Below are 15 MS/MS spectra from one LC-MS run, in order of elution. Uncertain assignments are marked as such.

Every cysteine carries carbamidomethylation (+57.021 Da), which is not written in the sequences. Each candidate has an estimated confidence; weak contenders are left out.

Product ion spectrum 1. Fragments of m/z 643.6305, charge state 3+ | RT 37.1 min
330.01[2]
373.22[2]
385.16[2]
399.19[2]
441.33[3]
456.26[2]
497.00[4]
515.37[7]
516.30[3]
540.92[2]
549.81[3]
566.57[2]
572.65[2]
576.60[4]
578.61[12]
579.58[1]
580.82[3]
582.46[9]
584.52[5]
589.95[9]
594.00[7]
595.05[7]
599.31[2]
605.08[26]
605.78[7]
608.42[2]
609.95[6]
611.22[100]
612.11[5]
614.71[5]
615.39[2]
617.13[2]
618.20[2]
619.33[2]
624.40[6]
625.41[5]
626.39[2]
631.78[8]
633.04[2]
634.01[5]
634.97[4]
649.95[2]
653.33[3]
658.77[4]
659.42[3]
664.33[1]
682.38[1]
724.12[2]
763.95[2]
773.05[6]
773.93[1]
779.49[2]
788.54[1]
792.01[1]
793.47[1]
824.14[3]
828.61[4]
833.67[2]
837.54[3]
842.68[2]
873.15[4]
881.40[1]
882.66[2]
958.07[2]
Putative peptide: SPAEAKS[+79.9663]PAEAKS[+79.9663]PATVK
Est. probability: 0.98
Neutral mass: 1927.870 Da
Annotation: 515.37 y(5), 589.95 y(11)^2, 773.05 y(14)^2, 837.54 y(15)^2, 582.46 y(16)^3, 540.92 y(11)-H3PO4^2, 824.14 y(16)-H3PO4^2, 653.33 b(7)-H3PO4, 658.77 b(13)-H3PO4^2, 611.22 prec-H3PO4^3, 516.30 y(5) 13C

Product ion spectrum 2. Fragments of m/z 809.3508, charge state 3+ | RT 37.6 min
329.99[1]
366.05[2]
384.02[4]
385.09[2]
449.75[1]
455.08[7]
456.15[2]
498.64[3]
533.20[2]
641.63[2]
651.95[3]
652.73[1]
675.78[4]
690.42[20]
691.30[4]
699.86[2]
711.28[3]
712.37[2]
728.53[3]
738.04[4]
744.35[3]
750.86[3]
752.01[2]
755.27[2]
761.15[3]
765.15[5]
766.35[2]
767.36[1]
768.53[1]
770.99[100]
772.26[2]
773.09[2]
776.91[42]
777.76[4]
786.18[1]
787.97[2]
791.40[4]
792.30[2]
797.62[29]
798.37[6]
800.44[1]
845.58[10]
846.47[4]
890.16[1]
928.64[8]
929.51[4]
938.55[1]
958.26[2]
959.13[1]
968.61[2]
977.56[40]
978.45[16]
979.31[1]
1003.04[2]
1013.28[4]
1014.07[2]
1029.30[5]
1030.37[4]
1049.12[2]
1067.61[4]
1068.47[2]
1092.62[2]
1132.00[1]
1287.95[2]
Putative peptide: ENSAAPS[+79.9663]PGRPQSAS[+79.9663]PAKEEQK
Est. probability: 0.98
Neutral mass: 2425.031 Da
Annotation: 533.20 y(4), 690.42 y(12)^2, 845.58 y(15)^2, 977.56 y(17)^2, 1013.28 y(18)^2, 928.64 y(17)-H3PO4^2, 776.91 prec-H3PO4^3

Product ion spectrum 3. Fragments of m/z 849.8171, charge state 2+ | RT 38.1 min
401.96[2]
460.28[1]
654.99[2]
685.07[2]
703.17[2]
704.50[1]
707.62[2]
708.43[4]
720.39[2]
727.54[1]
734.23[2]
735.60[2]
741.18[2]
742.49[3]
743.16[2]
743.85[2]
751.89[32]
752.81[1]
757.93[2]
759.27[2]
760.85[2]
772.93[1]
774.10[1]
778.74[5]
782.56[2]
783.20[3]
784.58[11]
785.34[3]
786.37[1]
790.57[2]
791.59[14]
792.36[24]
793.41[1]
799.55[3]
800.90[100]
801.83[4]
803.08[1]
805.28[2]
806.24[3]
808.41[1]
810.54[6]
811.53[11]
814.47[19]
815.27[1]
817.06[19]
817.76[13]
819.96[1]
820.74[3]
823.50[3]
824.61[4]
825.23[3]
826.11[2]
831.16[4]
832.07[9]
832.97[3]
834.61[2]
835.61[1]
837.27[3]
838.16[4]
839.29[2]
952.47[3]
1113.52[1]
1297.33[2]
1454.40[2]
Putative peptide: TGNESGSNLS[+79.9663]DS[+79.9663]GSVK
Est. probability: 0.15
Close rivals: TGNESGSNLS[+79.9663]DSGS[+79.9663]VK - 0.10; TGNESGSNLSDS[+79.9663]GS[+79.9663]VK - 0.10; TGNES[+79.9663]GSNLS[+79.9663]DSGSVK - 0.10
These differ only in where the modification sits.
Neutral mass: 1697.620 Da
Annotation (top candidate): 952.47 y(8), 1297.33 y(12), 799.55 y(15)^2, 401.96 b(4), 741.18 y(7)-H3PO4, 800.90 prec-H3PO4^2

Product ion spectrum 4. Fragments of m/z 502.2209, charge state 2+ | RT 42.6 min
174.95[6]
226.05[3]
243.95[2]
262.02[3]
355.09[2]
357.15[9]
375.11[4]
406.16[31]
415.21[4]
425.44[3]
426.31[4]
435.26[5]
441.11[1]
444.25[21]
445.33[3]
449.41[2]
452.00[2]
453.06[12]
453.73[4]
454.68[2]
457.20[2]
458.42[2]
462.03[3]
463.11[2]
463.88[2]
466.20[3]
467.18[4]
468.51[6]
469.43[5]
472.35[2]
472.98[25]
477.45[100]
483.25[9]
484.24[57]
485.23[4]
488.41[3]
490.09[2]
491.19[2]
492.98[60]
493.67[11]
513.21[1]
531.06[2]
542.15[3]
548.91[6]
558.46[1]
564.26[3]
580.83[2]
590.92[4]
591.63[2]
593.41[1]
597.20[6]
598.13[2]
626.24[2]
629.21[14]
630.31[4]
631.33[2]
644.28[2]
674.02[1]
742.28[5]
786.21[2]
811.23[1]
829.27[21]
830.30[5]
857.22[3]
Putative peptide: SSS[+79.9663]ISSIDK
Est. probability: 0.55
Close rivals: SSSISS[+79.9663]IDK - 0.30; SSSIS[+79.9663]SIDK - 0.10
These differ only in where the modification sits.
Neutral mass: 1002.427 Da
Annotation (top candidate): 262.02 y(2), 375.11 y(3), 462.03 y(4), 829.27 y(7), 174.95 b(2), 542.15 b(5), 629.21 b(6), 742.28 b(7), 857.22 b(8), 406.16 y(7)-H2O^2, 357.15 b(4)-H3PO4 or y(3)-H2O, 444.25 b(5)-H3PO4 or y(4)-H2O, 453.06 prec-H3PO4^2, 492.98 prec-H2O^2, 630.31 b(6) 13C, 830.30 y(7) 13C

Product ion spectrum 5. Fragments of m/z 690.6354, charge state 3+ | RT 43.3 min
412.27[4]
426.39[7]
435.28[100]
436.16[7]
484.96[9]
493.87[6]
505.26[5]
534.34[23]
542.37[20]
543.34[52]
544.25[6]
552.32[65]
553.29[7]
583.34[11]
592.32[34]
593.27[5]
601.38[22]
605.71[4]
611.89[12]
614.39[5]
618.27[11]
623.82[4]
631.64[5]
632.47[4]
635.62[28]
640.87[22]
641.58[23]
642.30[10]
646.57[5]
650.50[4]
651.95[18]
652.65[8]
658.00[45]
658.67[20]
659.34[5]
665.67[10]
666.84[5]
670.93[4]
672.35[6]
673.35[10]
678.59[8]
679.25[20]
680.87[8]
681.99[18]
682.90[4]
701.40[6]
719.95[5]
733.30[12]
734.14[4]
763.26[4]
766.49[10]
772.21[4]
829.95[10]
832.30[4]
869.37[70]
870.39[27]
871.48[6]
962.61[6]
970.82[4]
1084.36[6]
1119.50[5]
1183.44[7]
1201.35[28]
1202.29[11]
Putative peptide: RSSQPS[+79.9663]PT[+79.9663]TVPASDSPPAK
Est. probability: 0.40
Close rivals: RSS[+79.9663]QPS[+79.9663]PTTVPASDSPPAK - 0.15; RS[+79.9663]SQPS[+79.9663]PTTVPASDSPPAK - 0.15; RSSQPS[+79.9663]PTT[+79.9663]VPASDSPPAK - 0.05
These differ only in where the modification sits.
Neutral mass: 2068.884 Da
Annotation (top candidate): 412.27 y(4), 614.39 y(6), 701.40 y(7), 869.37 y(9), 435.28 y(9)^2, 484.96 y(10)^2, 1201.35 b(10), 601.38 b(10)^2, 829.95 b(15)^2, 962.61 b(18)^2, 1084.36 b(9)-H2O, 1183.44 b(10)-H2O, 592.32 b(10)-H2O^2, 640.87 b(11)-H2O^2, 658.00 prec-H3PO4^3, 1202.29 b(10) 13C

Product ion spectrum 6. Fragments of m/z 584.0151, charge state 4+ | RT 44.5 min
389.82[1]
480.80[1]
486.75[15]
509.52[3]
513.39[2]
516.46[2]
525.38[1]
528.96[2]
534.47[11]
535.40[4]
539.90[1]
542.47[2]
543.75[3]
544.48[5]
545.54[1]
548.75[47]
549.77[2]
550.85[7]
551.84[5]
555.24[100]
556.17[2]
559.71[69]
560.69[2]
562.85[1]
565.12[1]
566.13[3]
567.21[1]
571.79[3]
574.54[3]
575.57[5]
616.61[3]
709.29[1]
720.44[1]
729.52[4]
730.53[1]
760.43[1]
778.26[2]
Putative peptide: NHPGSDTS[+79.9663]PEAEASSGGGGVALKK
Est. probability: 0.70
Close rivals: NHPGS[+79.9663]DTSPEAEASSGGGGVALKK - 0.05; NHPGSDTSPEAEAS[+79.9663]SGGGGVALKK - 0.05
These differ only in where the modification sits.
Neutral mass: 2332.031 Da
Annotation (top candidate): 516.46 y(12)^2, 616.61 y(14)^2, 486.75 y(16)^3, 559.71 prec-H3PO4^4

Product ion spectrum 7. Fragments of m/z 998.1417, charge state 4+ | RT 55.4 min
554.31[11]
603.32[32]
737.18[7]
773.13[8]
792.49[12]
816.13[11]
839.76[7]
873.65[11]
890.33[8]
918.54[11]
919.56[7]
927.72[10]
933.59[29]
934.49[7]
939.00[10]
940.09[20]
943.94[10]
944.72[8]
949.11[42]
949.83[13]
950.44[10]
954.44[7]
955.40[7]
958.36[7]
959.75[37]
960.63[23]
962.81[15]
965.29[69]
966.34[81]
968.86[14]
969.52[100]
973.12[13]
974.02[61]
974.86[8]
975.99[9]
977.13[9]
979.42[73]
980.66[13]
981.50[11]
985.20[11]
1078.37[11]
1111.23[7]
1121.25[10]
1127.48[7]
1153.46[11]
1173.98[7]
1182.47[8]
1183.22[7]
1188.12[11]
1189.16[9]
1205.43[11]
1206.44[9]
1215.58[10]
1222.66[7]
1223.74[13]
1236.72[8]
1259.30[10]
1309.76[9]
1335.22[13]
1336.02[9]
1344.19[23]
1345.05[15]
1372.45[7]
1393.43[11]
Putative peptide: EAQGQEGEEAEEGEEKEEEEGAAATS[+79.9663]PPAEEAAS[+79.9663]PEK
Est. probability: 0.85
Close rivals: EAQGQEGEEAEEGEEKEEEEGAAAT[+79.9663]SPPAEEAAS[+79.9663]PEK - 0.05
These differ only in where the modification sits.
Neutral mass: 3988.538 Da
Annotation (top candidate): 1205.43 y(11), 603.32 y(11)^2, 1372.45 y(12), 839.76 y(23)^3, 958.36 b(9), 1188.12 b(22)^2, 1223.74 b(23)^2, 1309.76 b(25)^2, 1393.43 b(26)^2, 1344.19 b(26)-H3PO4^2, 1259.30 y(23)^2 or b(24)^2, 974.02 prec-H3PO4^4, 1206.44 y(11) 13C

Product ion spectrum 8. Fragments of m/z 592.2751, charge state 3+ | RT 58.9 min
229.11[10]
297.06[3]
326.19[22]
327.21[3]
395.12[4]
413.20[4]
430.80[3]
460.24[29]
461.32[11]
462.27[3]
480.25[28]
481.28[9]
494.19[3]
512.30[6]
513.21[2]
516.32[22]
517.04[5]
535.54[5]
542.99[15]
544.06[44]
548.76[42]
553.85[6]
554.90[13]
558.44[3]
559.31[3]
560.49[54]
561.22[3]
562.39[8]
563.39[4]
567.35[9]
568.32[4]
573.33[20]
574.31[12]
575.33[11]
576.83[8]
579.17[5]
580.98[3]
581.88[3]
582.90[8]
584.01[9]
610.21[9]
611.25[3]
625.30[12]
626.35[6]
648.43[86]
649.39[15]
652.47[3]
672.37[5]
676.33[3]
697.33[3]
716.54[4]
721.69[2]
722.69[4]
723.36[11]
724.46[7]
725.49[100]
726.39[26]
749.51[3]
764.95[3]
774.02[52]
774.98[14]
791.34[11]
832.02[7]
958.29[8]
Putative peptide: RGSQES[+79.9663]ELRGDPGPPL
Est. probability: 0.85
Close rivals: RGS[+79.9663]QESELRGDPGPPL - 0.10
These differ only in where the modification sits.
Neutral mass: 1773.803 Da
Annotation (top candidate): 229.11 y(2), 326.19 y(3), 480.25 y(5), 652.47 y(7), 558.44 b(5), 562.39 b(9)^2, 648.43 b(11)^2, 725.49 b(13)^2, 774.02 b(14)^2, 548.76 b(15)^3, 791.34 y(8)-NH3, 560.49 y(11)-H3PO4^2, 676.33 b(13)-H3PO4^2, 516.32 b(14)^3 or b(15)-H3PO4^3, 481.28 y(5) 13C

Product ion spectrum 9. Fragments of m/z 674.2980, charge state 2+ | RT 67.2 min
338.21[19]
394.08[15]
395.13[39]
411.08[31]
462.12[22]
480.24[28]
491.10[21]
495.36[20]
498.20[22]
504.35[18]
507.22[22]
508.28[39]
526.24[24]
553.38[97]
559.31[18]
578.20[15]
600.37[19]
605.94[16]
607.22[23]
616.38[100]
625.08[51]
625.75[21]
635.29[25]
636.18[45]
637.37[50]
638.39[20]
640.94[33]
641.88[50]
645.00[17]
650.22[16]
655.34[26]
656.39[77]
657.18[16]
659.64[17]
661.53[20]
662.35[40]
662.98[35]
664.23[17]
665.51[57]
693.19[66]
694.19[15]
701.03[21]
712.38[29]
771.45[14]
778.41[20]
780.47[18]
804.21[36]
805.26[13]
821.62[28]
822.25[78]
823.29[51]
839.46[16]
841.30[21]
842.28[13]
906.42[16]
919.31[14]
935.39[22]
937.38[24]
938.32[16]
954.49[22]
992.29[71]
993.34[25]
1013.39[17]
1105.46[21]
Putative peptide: ELLGLEDS[+79.9663]SPAH
Est. probability: 0.50
Close rivals: ELLGLEDSS[+79.9663]PAH - 0.50
These differ only in where the modification sits.
Neutral mass: 1346.581 Da
Annotation (top candidate): 411.08 y(4), 578.20 y(5), 693.19 y(6), 822.25 y(7), 935.39 y(8), 992.29 y(9), 1105.46 y(10), 553.38 y(10)^2, 526.24 b(5), 655.34 b(6), 937.38 b(8), 480.24 y(5)-H3PO4, 338.21 b(3)-H2O, 395.13 b(4)-H2O, 508.28 b(5)-H2O, 637.37 b(6)-H2O, 839.46 b(8)-H3PO4, 919.31 b(8)-H2O, 625.08 prec-H3PO4^2, 665.51 prec-H2O^2, 638.39 b(6)-H2O 13C, 694.19 y(6) 13C, 823.29 y(7) 13C, 938.32 b(8) 13C, 993.34 y(9) 13C

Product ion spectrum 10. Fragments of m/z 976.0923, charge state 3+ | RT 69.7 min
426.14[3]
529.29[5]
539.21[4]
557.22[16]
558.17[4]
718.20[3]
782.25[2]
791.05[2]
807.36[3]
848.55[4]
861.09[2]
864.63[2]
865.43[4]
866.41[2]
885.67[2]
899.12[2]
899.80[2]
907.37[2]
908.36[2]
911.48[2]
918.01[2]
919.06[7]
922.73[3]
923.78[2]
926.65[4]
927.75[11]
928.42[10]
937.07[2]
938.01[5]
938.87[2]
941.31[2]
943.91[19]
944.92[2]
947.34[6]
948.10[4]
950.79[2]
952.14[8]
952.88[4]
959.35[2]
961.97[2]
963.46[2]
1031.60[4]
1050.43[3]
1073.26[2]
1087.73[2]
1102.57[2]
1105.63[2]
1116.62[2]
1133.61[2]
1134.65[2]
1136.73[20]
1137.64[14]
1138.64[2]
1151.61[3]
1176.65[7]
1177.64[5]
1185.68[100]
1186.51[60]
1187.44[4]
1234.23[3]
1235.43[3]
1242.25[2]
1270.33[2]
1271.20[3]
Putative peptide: TGDLGIPPNPEDRS[+79.9663]PS[+79.9663]PEPIYNSEGK
Est. probability: 0.75
Close rivals: TGDLGIPPNPEDRS[+79.9663]PSPEPIYNS[+79.9663]EGK - 0.05; TGDLGIPPNPEDRSPS[+79.9663]PEPIYNS[+79.9663]EGK - 0.05
These differ only in where the modification sits.
Neutral mass: 2925.255 Da
Annotation (top candidate): 907.37 y(8), 1133.61 y(10), 861.09 y(14)^2, 1031.60 y(17)^2, 1185.68 y(20)^2, 1242.25 y(21)^2, 557.22 b(6), 865.43 b(9), 426.14 b(5)-H2O, 539.21 b(6)-H2O, 1136.73 y(20)-H3PO4^2 or y(19)^2, 943.91 prec-H3PO4^3, 558.17 b(6) 13C, 866.41 b(9) 13C, 1134.65 y(10) 13C

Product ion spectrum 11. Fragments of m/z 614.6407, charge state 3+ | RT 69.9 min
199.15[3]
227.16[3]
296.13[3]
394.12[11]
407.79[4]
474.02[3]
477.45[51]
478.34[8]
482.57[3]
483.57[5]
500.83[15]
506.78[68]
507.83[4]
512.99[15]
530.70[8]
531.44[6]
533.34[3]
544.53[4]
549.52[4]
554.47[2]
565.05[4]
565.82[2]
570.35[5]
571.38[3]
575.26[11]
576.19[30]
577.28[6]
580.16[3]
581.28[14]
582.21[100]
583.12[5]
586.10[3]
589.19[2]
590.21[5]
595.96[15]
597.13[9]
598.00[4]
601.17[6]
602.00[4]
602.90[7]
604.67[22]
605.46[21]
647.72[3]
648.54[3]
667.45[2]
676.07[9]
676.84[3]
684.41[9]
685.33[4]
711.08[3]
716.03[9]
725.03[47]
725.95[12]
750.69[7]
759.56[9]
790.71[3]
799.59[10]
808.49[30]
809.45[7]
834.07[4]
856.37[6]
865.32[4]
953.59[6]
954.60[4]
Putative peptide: LLS[+79.9663]PGTSKIT[+79.9663]PTELPK
Est. probability: 0.90
Neutral mass: 1840.900 Da
Annotation: 684.41 y(6), 725.03 y(13)^2, 808.49 y(14)^2, 394.12 b(3), 716.03 y(13)-H2O^2, 759.56 y(14)-H3PO4^2, 506.78 y(14)-H3PO4^3, 296.13 b(3)-H3PO4, 530.70 b(10)-H3PO4^2, 199.15 a(2), 676.07 y(13)-H3PO4^2 or y(12)^2, 799.59 b(15)-H3PO4^2 or y(14)-H2O^2, 582.21 prec-H3PO4^3, 685.33 y(6) 13C

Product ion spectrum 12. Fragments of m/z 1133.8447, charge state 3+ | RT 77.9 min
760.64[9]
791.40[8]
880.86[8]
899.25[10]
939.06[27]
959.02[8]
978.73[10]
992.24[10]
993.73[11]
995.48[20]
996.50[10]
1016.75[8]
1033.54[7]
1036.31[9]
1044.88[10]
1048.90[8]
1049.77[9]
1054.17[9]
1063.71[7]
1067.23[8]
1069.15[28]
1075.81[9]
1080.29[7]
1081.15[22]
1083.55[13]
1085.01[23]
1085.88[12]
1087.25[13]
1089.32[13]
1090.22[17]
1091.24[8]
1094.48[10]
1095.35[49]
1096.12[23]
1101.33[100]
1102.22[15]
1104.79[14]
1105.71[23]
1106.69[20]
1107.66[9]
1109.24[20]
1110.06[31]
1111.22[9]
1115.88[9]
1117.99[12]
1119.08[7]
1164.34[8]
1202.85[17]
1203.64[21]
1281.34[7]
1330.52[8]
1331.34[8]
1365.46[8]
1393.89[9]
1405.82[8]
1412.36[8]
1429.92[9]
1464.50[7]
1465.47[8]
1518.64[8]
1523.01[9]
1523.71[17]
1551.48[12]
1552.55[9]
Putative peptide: ELLEEGPQVQPSSEPEVSSTQEDLFDQS[+79.9663]SK
Est. probability: 0.40
Close rivals: ELLEEGPQVQPSSEPEVSSTQEDLFDQSS[+79.9663]K - 0.40
These differ only in where the modification sits.
Neutral mass: 3398.512 Da
Annotation (top candidate): 791.40 y(6), 1464.50 y(12), 1551.48 y(13), 939.06 y(16)^2, 1365.46 y(24)^2, 1393.89 y(25)^2, 1523.01 y(27)^2, 995.48 b(9), 1523.71 b(14), 1090.22 y(20)-H3PO4^2 or y(19)^2, 1101.33 prec-H3PO4^3, 996.50 b(9) 13C, 1465.47 y(12) 13C, 1552.55 y(13) 13C

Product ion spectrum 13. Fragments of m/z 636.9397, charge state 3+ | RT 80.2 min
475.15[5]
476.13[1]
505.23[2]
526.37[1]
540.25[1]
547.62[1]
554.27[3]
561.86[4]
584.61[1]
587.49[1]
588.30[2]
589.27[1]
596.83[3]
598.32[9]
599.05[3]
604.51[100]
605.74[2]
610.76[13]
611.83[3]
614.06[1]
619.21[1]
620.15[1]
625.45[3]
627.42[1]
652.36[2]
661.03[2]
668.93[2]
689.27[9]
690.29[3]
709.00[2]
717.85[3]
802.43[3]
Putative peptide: M[+15.9949]LGAAQTICY[+79.9663]EDRER
Est. probability: 0.60
Neutral mass: 1907.797 Da
Annotation: 554.27 y(7)^2, 610.76 y(8)^2, 588.30 b(6), 689.27 b(7), 802.43 b(8), 589.27 b(6) 13C, 690.29 b(7) 13C

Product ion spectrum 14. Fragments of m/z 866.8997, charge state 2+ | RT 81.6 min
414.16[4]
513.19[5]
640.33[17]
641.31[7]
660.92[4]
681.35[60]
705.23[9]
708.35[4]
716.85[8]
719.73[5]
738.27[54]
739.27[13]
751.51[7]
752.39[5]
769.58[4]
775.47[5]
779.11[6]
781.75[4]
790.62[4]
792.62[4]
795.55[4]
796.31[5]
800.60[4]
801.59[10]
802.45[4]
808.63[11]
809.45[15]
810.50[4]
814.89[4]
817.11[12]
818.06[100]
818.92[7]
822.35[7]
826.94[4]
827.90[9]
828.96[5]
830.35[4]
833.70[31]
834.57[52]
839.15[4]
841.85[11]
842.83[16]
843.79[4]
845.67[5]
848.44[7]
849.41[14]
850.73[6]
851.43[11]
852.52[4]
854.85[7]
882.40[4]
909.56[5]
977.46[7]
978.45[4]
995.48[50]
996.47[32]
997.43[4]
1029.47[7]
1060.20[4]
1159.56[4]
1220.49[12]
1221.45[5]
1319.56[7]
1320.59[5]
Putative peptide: WHTLTNELPGAVLS[+79.9663]D
Est. probability: 0.99
Neutral mass: 1731.785 Da
Annotation: 414.16 y(3), 513.19 y(4), 738.27 y(7), 851.43 y(8), 995.48 b(8), 1220.49 b(11), 1319.56 b(12), 716.85 b(13)^2, 640.33 y(7)-H3PO4, 977.46 b(8)-H2O, 818.06 prec-H3PO4^2, 739.27 y(7) 13C, 852.52 y(8) 13C, 1221.45 b(11) 13C, 1320.59 b(12) 13C

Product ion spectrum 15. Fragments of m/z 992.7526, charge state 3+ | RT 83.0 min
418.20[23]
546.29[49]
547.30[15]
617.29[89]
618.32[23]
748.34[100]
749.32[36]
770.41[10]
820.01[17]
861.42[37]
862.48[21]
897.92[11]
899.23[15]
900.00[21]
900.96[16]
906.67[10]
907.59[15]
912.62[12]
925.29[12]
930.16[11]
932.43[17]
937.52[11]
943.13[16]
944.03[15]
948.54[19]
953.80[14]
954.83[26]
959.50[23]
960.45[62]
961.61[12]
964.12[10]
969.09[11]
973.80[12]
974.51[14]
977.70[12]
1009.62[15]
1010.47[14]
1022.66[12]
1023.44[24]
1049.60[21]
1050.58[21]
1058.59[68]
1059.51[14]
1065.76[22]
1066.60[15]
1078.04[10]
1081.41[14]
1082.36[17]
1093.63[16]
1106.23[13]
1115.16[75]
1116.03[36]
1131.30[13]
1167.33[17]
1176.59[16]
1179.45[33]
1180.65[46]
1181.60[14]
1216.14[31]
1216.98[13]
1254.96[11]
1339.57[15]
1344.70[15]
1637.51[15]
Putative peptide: QEPLGS[+79.9663]DSEGVNCLAYDEAIMAQQDR
Est. probability: 0.60
Close rivals: QEPLGSDS[+79.9663]EGVNCLAYDEAIMAQQDR - 0.30
These differ only in where the modification sits.
Neutral mass: 2975.236 Da
Annotation (top candidate): 418.20 y(3), 546.29 y(4), 617.29 y(5), 748.34 y(6), 861.42 y(7), 932.43 y(8), 1176.59 y(10), 1339.57 y(11), 977.70 y(17)^2, 1254.96 y(22)^2, 1023.44 b(9), 1179.45 b(11), 1637.51 b(15), 1058.59 b(19)^2, 1115.16 b(20)^2, 1180.65 b(21)^2, 1216.14 b(22)^2, 1081.41 b(11)-H3PO4, 770.41 b(15)-H3PO4^2, 1009.62 b(19)-H3PO4^2, 1049.60 b(19)-H2O^2, 1167.33 b(22)-H3PO4^2, 960.45 prec-H3PO4^3, 547.30 y(4) 13C, 618.32 y(5) 13C, 749.32 y(6) 13C, 862.48 y(7) 13C

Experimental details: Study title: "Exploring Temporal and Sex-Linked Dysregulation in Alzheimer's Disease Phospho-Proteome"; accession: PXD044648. The biological source of the sample is Mus musculus. The sample: material: hippocampus; time: 9 months of age; extract: TiO2-enriched phosphopeptides. Protease for the digest: trypsin. Note that the data were acquired on LTQ Orbitrap Elite with CID fragmentation. Low-resolution MS/MS; allow 0.5 m/z on fragment masses.